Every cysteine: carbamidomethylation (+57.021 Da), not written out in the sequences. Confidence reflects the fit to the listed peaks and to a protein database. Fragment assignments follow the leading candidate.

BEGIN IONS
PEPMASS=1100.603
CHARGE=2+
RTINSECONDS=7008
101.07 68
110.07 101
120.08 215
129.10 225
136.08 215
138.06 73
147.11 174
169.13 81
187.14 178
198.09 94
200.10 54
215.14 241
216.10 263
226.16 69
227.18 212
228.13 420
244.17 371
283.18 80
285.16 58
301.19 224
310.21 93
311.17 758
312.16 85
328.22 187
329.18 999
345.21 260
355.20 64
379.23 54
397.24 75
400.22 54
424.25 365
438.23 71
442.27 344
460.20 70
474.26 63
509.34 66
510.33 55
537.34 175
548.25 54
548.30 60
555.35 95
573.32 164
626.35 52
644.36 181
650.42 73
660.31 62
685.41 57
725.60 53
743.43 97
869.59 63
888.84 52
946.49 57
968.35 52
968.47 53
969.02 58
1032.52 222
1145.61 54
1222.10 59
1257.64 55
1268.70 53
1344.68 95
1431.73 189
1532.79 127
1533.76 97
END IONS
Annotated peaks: 147.11 (y1 +K) | 244.17 (y2 +P) | 345.21 (y3 +T) | 474.26 (y4 +E) | 573.32 (y5 +V) | 644.36 (y6 +A) | 743.43 (y7 +V) | 1032.52 (y10 +SSD) | 1145.61 (y11 +L) | 1431.73 (y14 +SAQ) | 1532.79 (y15 +T) | 228.13 (b2 +LN) | 329.18 (b3 +T) | 442.27 (b4 +I) | 555.35 (b5 +L) | 129.10 (y1-H2O) | 226.16 (y2-H2O) | 626.35 (y6-H2O) | 311.17 (b3-H2O) | 312.16 (b3-NH3) | 424.25 (b4-H2O) | 537.34 (b5-H2O) | 650.42 (b6-H2O) | 301.19 (a3) | 187.14 (int(TI-CO)) | 198.09 (int(NT-H2O)) | 200.10 (int(AQ)) | 215.14 (int(TI)) | 216.10 (int(NT)) | 227.18 (int(IL)) | 310.21 (int(TIL-H2O)) | 328.22 (int(TIL)) | 400.22 (int(SAQL)) | 101.07 (imm(Q))
Matches:
1. LNTILLTSAQLSSDVAVETPK, 0.99
PTMs: none
Formula: C96H166N24O34
Intensity explained: 76%
Bond coverage: 15 of 20
Observed mass: 2199.191 Da
Residues whose order the peaks leave open: L1-N2, S8-Q10, S12-D14

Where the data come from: Taxon: Homo sapiens. Sample details: material: cells; method: Q Exactive LC-MS/MS. Fragmentation technique: HCD.